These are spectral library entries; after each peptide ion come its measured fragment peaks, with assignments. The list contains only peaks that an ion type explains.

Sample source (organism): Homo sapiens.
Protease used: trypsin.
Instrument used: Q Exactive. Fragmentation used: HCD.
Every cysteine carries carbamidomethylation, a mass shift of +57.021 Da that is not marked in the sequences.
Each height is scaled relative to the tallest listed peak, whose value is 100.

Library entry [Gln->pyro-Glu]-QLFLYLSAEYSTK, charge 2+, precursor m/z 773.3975
101.072 ... 3 <Imm-Q>
102.056 ... 2 <Imm-E>
120.081 ... 100 <Imm-F>
129.103 ... 10 <y1-H2O>
130.087 ... 6 <y1-NH3>
131.082 ... 2 <internal-SA-CO>
136.076 ... 25 <Imm-Y>
147.113 ... 12 <y1>
159.077 ... 4 <internal-SA>
173.129 ... 2 <internal-LS-CO>
183.114 ... 2 <internal-LS-H2O>
197.128 ... 3 <a2>
201.088 ... 4 <internal-AE>
201.124 ... 4 <internal-LS>
225.123 ... 2 <b2>
230.150 ... 3 <y2-H2O>
233.092 ... 2 <internal-YS-H2O>
233.165 ... 9 <internal-LF-CO>
248.161 ... 10 <y2>
249.160 ... 14 <internal-LY-CO>
251.103 ... 2 <internal-YS>
254.150 ... 2 <internal-LSA-H2O>
261.160 ... 4 <internal-LF>
270.109 ... 2 <internal-SAE-H2O>
272.161 ... 2 <internal-LSA>
277.155 ... 7 <internal-LY>
288.119 ... 7 <internal-SAE>
317.183 ... 2 <y3-H2O>
335.193 ... 21 <y3>
344.198 ... 11 <a3>
346.177 ... 1 <internal-YLS-H2O>
364.151 ... 2 <internal-AEY>
364.188 ... 2 <internal-YLS>
372.193 ... 57 <b3>
401.204 ... 2 <internal-LSAE>
451.185 ... 3 <internal-SAEY>
457.282 ... 21 <a4>
480.247 ... 1 <y4-H2O>
485.277 ... 30 <b4>
498.257 ... 16 <y4>
609.288 ... 2 <y5-H2O>
627.301 ... 6 <y5>
648.342 ... 7 <b5>
698.337 ... 10 <y6>
767.361 ... 3 <y7-H2O>
785.370 ... 30 <y7>
880.445 ... 1 <y8-H2O>
898.455 ... 27 <y8>
1043.508 ... 2 <y9-H2O>
1061.518 ... 15 <y9>
Confidence in the match: firm

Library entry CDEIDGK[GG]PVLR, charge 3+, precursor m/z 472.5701
102.056 ... 10 <Imm-E>
133.043 ... 11 <a1>
158.093 ... 6 <y1-NH3>
175.119 ... 27 <y1>
242.666 ... 20 <y4^2>
258.055 ... 3 <b2-H2O>
271.176 ... 4 <y2-NH3>
276.065 ... 18 <b2>
288.203 ... 10 <y2>
387.273 ... 9 <y3>
405.108 ... 35 <b3>
415.194 ... 3 <internal-DGK[GG]>
467.298 ... 6 <y4-NH3>
484.325 ... 100 <y4>
518.193 ... 8 <b4>
633.220 ... 3 <b5>
Confidence in the match: firm

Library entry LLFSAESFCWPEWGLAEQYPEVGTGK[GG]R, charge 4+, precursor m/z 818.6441
101.072 ... 10 <Imm-Q>
102.056 ... 6 <Imm-E>
120.081 ... 42 <Imm-F>
133.044 ... 12 <Imm-C(cam)>
136.076 ... 45 <Imm-Y>
143.118 ... 30 <internal-GL-CO>
157.134 ... 3 <internal-LA-CO>
159.077 ... 4 <internal-SA>
159.092 ... 100 <Imm-W>
171.113 ... 17 <internal-GL>
175.119 ... 12 <y1>
185.129 ... 4 <internal-LA>
199.108 ... 12 <internal-PE-CO>
199.181 ... 31 <a2>
201.087 ... 10 <internal-AE>
207.113 ... 3 <internal-FS-CO>
216.098 ... 3 <internal-GTG>
217.098 ... 3 <internal-FS-H2O>
227.103 ... 31 <internal-PE>
227.176 ... 22 <b2>
235.108 ... 7 <internal-FS>
240.098 ... 6 <internal-EQ-H2O>
242.150 ... 5 <internal-GLA>
258.109 ... 5 <internal-EQ>
319.123 ... 4 <internal-CW-CO>
329.147 ... 5 <internal-AEQ>
347.119 ... 4 <internal-CW>
357.193 ... 4 <internal-WGL>
413.183 ... 8 <internal-WPE>
470.204 ... 5 <internal-PEWG>
474.280 ... 5 <y3>
479.261 ... 23 <y8^2>
560.792 ... 5 <y9^2>
575.326 ... 6 <y4>
583.290 ... 5 <internal-PEWGL>
632.350 ... 34 <y5>
654.324 ... 6 <internal-PEWGLA>
730.382 ... 4 <b7-H2O>
731.420 ... 18 <y6>
809.919 ... 4 <y14^2>
860.460 ... 5 <y7>
957.515 ... 58 <y8>
1016.001 ... 5 <y17^2>
1016.499 ... 7 <y17^2+i>
1055.496 ... 4 <b9>
1120.579 ... 12 <y9>
1248.632 ... 4 <y10>
1377.684 ... 4 <y11>
Confidence in the match: firm

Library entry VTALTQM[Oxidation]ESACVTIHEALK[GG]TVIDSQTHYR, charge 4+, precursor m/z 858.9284
101.072 ... 15 <Imm-Q>
110.072 ... 43 <Imm-H>
133.044 ... 12 <Imm-C(cam)>
136.076 ... 43 <Imm-Y>
173.129 ... 34 <a2>
175.119 ... 27 <y1>
183.113 ... 65 <b2-H2O>
201.124 ... 37 <b2>
254.150 ... 100 <b3-H2O>
272.160 ... 30 <b3>
286.177 ... 15 <internal-TAL>
338.183 ... 13 <y2>
357.250 ... 16 <a4>
385.246 ... 10 <b4>
396.196 ... 9 <y6^2>
475.244 ... 11 <y3>
510.252 ... 9 <y8^2>
576.290 ... 13 <y4>
791.381 ... 34 <y6>
906.409 ... 39 <y7>
956.486 ... 19 <y15^2>
1019.495 ... 45 <y8>
1063.560 ... 9 <y17^2>
1118.564 ... 16 <y9>
1193.106 ... 10 <y19^2>
1219.610 ... 16 <y10>
Confidence in the match: firm

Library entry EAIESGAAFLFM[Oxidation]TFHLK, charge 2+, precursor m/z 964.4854
102.056 ... 15 <a1>
110.072 ... 38 <Imm-H>
120.081 ... 58 <Imm-F>
129.103 ... 22 <y1-H2O>
130.087 ... 20 <y1-NH3>
147.113 ... 18 <y1>
173.093 ... 24 <a2>
183.077 ... 21 <b2-H2O>
200.103 ... 7 <internal-GAA>
201.087 ... 100 <b2>
216.098 ... 18 <internal-SGA>
260.197 ... 16 <y2>
287.135 ... 8 <internal-SGAA>
296.161 ... 31 <b3-H2O>
314.172 ... 28 <b3>
330.167 ... 7 <internal-IES>
345.141 ... 9 <internal-ESGA>
397.258 ... 23 <y3>
425.204 ... 7 <b4-H2O>
443.216 ... 6 <b4>
544.327 ... 11 <y4>
640.295 ... 9 <b7-H2O>
645.376 ... 10 <y5>
658.312 ... 7 <b7>
728.410 ... 7 <y6-CH4SO>
729.351 ... 6 <b8>
792.414 ... 9 <y6>
875.480 ... 20 <y7-CH4SO>
939.480 ... 21 <y7>
988.569 ... 13 <y8-CH4SO>
1052.564 ... 16 <y8>
1135.633 ... 16 <y9-CH4SO>
1199.632 ... 20 <y9>
1206.670 ... 14 <y10-CH4SO>
1270.668 ... 14 <y10>
1334.733 ... 10 <y12-CH4SO>
1398.720 ... 9 <y12>
1421.761 ... 12 <y13-CH4SO>
1485.768 ... 10 <y13>
Confidence in the match: firm